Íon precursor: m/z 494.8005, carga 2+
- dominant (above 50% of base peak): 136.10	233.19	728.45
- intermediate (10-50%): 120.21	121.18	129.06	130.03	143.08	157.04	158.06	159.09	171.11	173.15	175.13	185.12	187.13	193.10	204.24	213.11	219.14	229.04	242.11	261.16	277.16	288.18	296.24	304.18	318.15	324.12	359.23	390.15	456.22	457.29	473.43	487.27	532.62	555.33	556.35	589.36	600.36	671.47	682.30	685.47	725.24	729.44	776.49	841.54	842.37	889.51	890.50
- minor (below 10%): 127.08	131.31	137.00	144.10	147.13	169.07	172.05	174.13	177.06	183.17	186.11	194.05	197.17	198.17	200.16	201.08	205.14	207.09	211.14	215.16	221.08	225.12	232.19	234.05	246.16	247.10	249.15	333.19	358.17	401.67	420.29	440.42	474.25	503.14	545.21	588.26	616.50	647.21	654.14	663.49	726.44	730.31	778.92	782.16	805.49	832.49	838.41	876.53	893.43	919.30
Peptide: FLGALQAIR, probability 99%
Modifications: none
Theoretical neutral mass: 987.5866 Da
Backbone bonds with an ion: 8 of 8
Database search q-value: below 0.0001
From protein: Oxalyl-CoA decarboxylase (MSMEG_0157, A0QNT5)
Location: 388-396
Precursor neutral mass: 987.586 Da
Order taken from the database: none
Assignments: 157.04 -> y1-H2O | 175.13 -> y1 | 233.19 -> a2 | 261.16 -> b2 | 288.18 -> y2 | 318.15 -> b3 | 359.23 -> y3 | 487.27 -> y4 | 600.36 -> y5 | 671.47 -> y6 | 728.45 -> y7 | 729.44 -> y7 iso1 | 841.54 -> y8

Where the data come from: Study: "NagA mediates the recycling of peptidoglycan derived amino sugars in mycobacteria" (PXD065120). This sample is of Mycolicibacterium smegmatis origin. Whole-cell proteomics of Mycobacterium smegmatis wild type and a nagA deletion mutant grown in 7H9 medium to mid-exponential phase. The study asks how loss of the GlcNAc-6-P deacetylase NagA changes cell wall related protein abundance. The sample: material: whole cells; medium: Middlebrook 7H9; time: mid-exponential phase (OD600 0.8); genotype: nagA deletion mutant. The protease used was trypsin. Measured on Orbitrap Fusion. Fragments were measured at unit resolution, so match them within 0.5 m/z.